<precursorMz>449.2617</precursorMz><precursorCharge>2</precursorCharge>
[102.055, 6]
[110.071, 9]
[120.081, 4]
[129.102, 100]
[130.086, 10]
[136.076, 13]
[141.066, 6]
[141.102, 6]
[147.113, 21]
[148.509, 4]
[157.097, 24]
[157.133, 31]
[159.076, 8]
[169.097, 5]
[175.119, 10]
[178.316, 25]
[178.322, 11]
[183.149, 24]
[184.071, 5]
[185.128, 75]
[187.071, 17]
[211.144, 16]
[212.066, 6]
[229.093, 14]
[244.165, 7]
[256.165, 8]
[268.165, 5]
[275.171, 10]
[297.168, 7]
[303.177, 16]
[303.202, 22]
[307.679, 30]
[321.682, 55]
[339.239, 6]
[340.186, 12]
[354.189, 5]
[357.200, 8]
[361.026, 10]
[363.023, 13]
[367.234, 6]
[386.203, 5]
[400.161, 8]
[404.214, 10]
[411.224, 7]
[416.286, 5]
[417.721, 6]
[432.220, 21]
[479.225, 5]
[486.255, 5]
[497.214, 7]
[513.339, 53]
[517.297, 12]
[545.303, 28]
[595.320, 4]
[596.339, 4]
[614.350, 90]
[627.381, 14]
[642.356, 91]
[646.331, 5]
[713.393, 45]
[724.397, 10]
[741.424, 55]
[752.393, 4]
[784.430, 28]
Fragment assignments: a2 129.102; y1-17 130.086; y1 147.113; b2 157.097; internal PIG 268.165; y3 303.202; internal PIGV 367.234; y4 416.286; y5 513.339; b6 595.320; y6 627.381; y7-17 724.397; y7 741.424
Best match: GVNNPIGVK (98%)
Elemental formula: C39H68N12O12; Monoisotopic mass: 896.5080 Da; Explained intensity: 28%; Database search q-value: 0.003; Measured neutral mass: 896.509 Da; Order taken from the database: G1-V2, G7-V8
Likely interfering peptide: LAAPIEQR, charge 2, m/z 449.26; its peaks: y1 175.119; b2 185.128; b3 256.165; y2 303.177; y3 432.220; y4 545.303; y5 642.356; y6 713.393; y7 784.430

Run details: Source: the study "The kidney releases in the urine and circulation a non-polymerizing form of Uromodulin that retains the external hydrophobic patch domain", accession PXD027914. Sample details: organism: Homo sapiens; method: Orbitrap Fusion Lumos, trypsin digest, EThcD. Protease for the digest: trypsin. Fragmentation = HCD.